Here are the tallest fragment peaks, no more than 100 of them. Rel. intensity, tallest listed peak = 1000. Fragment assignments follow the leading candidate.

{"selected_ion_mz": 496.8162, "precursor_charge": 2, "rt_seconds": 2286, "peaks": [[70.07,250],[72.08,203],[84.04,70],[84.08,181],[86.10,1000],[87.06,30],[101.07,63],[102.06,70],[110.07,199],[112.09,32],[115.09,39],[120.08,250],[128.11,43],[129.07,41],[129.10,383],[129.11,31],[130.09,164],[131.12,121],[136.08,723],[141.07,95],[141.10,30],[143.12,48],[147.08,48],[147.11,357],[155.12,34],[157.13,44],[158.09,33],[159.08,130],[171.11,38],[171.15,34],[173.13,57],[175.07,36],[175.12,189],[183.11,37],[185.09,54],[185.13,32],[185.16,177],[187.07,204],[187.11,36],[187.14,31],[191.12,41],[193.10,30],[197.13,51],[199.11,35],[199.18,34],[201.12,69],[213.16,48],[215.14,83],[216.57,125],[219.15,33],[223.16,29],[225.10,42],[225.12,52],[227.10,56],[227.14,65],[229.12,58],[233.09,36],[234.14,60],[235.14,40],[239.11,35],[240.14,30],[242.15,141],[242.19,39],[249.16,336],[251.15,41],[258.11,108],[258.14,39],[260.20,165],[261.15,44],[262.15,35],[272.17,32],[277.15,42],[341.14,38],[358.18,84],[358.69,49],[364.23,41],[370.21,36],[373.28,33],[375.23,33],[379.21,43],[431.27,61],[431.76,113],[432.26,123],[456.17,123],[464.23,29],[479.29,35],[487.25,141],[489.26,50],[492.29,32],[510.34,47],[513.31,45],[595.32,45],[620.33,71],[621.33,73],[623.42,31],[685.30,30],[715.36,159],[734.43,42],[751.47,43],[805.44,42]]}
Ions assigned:
y(1) +K: 147.11
y(2) +L: 260.20
y(3) +I: 373.28
y(4) +H: 510.34
y(5) +L: 623.42
b(2) +IQ: 242.15
b(3) +Q: 370.21
y(1)-18: 129.10
y(1)-17: 130.09
y(2)-18: 242.19
y(7)-17(2+): 431.76
b(2)-17: 225.12
internal LHI: 364.23
internal QLH: 379.21
internal QLHI: 492.29
imm Q-17: 84.04
imm K-17: 84.08
imm L/I: 86.10
imm Q: 101.07
imm H: 110.07
Likeliest peptide: IQQLHILK (secure, 99%)
Modified residues: none; Elemental formula: C46H81N13O11; Calculated monoisotopic mass: 991.6179 Da; Precursor mass error: -0.0 ppm; Backbone bonds with an ion: 6 of 7; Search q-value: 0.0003; Source protein: Pleckstrin-2 (Plek2, Q9WV52); Protein positions: 111-118; Protein's organism: Mus musculus; Measured neutral mass: 991.618 Da

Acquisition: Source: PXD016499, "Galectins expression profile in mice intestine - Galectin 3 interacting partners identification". Sample species: Mus musculus. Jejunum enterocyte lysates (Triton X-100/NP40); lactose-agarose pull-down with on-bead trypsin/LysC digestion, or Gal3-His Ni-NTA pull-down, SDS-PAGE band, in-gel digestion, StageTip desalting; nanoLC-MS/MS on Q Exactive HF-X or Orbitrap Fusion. Experimental condition: strain: C57BL/6; material: jejunum enterocytes. Digestion: trypsin. The fragments were produced by HCD.